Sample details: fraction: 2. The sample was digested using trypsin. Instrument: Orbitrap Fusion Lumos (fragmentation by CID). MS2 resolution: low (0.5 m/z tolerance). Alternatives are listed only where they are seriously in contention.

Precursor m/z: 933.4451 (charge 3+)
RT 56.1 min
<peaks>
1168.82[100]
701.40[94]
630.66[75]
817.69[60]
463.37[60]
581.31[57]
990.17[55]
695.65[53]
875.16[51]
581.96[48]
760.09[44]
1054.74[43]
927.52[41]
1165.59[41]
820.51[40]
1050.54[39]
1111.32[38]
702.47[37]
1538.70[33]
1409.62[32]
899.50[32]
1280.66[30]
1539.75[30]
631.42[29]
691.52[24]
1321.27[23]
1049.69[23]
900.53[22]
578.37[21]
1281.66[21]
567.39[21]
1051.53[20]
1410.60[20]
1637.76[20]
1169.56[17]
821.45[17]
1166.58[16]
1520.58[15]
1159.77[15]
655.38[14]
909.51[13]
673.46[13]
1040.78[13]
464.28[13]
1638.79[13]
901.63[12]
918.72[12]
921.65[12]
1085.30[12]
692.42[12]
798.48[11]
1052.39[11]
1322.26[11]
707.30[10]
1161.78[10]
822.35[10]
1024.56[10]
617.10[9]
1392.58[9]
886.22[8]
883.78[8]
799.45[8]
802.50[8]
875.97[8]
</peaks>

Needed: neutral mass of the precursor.
Subtract 1.00728 from the m/z and multiply the result by 3: 2797.313 Da.

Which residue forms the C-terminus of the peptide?
It is lysine (K).

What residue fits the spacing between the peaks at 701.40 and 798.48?
Peak-to-peak difference 97.08; matches proline (P), residue mass 97.05.

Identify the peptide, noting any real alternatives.
(+42.01)-TEK(+229.16)APEPHVEEDDDDELDSK(+229.16) (99%)

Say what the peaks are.
mz,ion
463.37,y2
578.37,y3
691.52,y4
820.51,y5
1050.54,y7
1165.59,y8
1280.66,y9
1409.62,y10
1538.70,y11
1637.76,y12
1049.69,y16++
1085.30,y17++
701.40,b4
798.48,b5
1024.56,b7
1161.78,b8
581.31,b8++
695.65,b10++
760.09,b11++
817.69,b12++
875.16,b13++
990.17,b15++
1054.74,b16++
1111.32,b17++
1168.82,b18++
802.50,y5-H2O
909.51,b6-H2O
1159.77,b18-H2O++
673.46,y4-H2O or a4
464.28,y2 isotope
692.42,y4 isotope
702.47,b4 isotope
821.45,y5 isotope
1051.53,y7 isotope
1166.58,y8 isotope
1281.66,y9 isotope
1410.60,y10 isotope
1539.75,y11 isotope
1638.79,y12 isotope

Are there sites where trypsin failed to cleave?
1 skipped, after K3.

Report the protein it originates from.
Rho GDP-dissociation inhibitor 2 (ARHGDIB, P52566), residues 2 to 21.